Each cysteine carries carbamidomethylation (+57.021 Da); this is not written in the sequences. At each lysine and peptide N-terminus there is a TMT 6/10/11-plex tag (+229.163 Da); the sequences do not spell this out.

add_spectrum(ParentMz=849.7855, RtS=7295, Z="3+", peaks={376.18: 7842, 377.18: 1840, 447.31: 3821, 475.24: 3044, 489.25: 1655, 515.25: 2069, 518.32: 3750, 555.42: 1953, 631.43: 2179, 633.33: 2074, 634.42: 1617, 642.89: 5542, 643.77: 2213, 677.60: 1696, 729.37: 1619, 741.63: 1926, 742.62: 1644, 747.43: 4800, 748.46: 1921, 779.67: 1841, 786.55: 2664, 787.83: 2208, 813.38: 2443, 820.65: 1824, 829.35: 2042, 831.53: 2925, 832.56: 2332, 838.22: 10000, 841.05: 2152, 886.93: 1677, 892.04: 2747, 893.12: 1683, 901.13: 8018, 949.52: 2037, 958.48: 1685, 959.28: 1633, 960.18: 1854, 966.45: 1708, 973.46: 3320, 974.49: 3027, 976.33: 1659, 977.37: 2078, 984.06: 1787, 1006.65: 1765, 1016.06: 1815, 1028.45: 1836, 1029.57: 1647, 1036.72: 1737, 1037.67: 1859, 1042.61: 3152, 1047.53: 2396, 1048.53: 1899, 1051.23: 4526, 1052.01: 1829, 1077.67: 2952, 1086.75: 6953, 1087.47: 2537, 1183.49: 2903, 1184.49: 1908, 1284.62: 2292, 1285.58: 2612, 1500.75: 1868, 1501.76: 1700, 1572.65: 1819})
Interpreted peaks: y1 at 376.18; y2 at 447.31; y3 at 518.32; y4 at 633.33; y5 at 747.43; y7 at 976.33; y8 at 1047.53; y13++ at 787.83; b3 at 555.42; b5 at 813.38; b6 at 973.46; b8 at 1183.49; b9 at 1284.62; b9++ at 642.89; b11 at 1500.75; b12++ at 786.55; b14++ at 901.13; b17++ at 1051.23; b18++ at 1086.75; y5-H2O at 729.37; b14-H2O++ at 892.04; b16-H2O++ at 1006.65; b18-H2O++ at 1077.67; y7-H2O or b15++ at 958.48; y1 13C at 377.18; y5 13C at 748.46; y8 13C at 1048.53; b8 13C at 1184.49; b11 13C at 1501.76
Top candidate: LVIEECPLTSEAQTNDAAK
Match probability: 99%
Alternative assignments: none close
Mods: only the fixed ones | Molecular formula: C103[13C]8H185N25[15N]2O38S | Calculated mass: 2546.3304 Da | Error: +1.7 ppm | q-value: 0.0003 | From protein: Raftlin-2 (RFTN2, Q52LD8) | Species: Homo sapiens | Stretches of unproven order: L1-I3, P7-L8, S10-E11, Q13-T14

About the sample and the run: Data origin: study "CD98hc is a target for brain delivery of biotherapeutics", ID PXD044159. The sample material stems from Homo sapiens. Peptides were produced with trypsin as the protease. Instrument: Orbitrap Fusion (fragmentation by CID). Expect fragment mass errors of up to 0.5 m/z.